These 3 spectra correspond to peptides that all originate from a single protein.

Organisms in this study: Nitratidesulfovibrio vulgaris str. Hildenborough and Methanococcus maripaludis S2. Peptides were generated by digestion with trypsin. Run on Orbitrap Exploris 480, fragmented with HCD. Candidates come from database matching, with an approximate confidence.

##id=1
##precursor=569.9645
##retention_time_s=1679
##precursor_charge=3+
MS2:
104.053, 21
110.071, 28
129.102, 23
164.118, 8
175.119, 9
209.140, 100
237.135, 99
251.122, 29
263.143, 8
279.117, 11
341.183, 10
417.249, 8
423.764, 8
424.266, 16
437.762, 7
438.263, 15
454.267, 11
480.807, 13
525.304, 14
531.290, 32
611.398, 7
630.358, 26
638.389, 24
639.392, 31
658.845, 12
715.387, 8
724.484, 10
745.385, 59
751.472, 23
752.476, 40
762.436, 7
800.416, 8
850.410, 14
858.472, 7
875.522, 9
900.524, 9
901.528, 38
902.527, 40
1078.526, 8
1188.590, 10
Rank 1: MFLKENSLDVNLER
Probability correct: 99%
Annotation: {"imm. M": 104.053, "y1": 175.119, "a2": 251.122, "b2": 279.117, "y3": 417.249, "y4": 531.290, "y5": 630.358, "y11++": 658.845, "y12++": 715.387, "y6": 745.385, "b7": 850.410, "y7": 858.472, "b9": 1078.526, "y10": 1188.590}

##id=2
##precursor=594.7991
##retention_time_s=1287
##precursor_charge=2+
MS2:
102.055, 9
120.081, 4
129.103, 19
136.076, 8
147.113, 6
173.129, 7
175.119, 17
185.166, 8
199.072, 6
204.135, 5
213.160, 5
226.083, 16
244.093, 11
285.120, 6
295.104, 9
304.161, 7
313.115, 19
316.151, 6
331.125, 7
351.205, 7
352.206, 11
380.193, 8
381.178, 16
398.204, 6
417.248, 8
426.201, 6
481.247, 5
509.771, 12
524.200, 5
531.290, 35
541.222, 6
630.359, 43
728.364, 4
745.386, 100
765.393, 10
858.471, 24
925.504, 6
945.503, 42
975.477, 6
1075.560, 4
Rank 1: ENSLDVNLER
Probability correct: 99%
Annotation: {"a1": 102.055, "y1": 175.119, "b2-H2O": 226.083, "b2": 244.093, "y2": 304.161, "b3-H2O": 313.115, "int SLD": 316.151, "b3": 331.125, "y3": 417.248, "b4-H2O": 426.201, "y4": 531.290, "b5-H2O": 541.222, "y5": 630.359, "y6-NH3": 728.364, "y6": 745.386, "y7": 858.471, "y8": 945.503}

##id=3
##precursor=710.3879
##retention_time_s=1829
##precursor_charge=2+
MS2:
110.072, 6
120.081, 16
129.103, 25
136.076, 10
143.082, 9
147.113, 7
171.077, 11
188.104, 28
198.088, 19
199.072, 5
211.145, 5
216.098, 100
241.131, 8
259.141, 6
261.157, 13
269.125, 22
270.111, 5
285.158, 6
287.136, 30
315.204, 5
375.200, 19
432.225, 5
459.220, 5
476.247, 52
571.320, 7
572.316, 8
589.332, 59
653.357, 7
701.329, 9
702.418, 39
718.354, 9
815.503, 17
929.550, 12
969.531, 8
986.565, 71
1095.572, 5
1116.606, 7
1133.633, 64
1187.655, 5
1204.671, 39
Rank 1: NTAFGNLILTNNK
Probability correct: 99%
Annotation: {"imm. F": 120.081, "y1-H2O": 129.103, "y1": 147.113, "a2": 188.104, "b2-H2O": 198.088, "b2-NH3": 199.072, "b2": 216.098, "a3": 259.141, "y2": 261.157, "b3-H2O": 269.125, "b3-NH3": 270.111, "int GNL": 285.158, "b3": 287.136, "y3": 375.200, "int FGNL": 432.225, "y4-NH3": 459.220, "y4": 476.247, "y5-H2O": 571.320, "y5": 589.332, "y12++": 653.357, "b7-NH3": 701.329, "y6": 702.418, "b7": 718.354, "y7": 815.503, "y8": 929.550, "y9-NH3": 969.531, "y9": 986.565, "y10-NH3": 1116.606, "y10": 1133.633, "y11-NH3": 1187.655, "y11": 1204.671}

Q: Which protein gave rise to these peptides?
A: Translation initiation factor 6 (eif6, Q6M156, Methanococcus maripaludis).

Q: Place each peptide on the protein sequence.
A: MFLKENSLDVNLER (84-97), ENSLDVNLER (88-97), NTAFGNLILTNNK (102-114).

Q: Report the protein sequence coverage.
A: The sequence coverage is 27 of 227 residues, equal to 12%.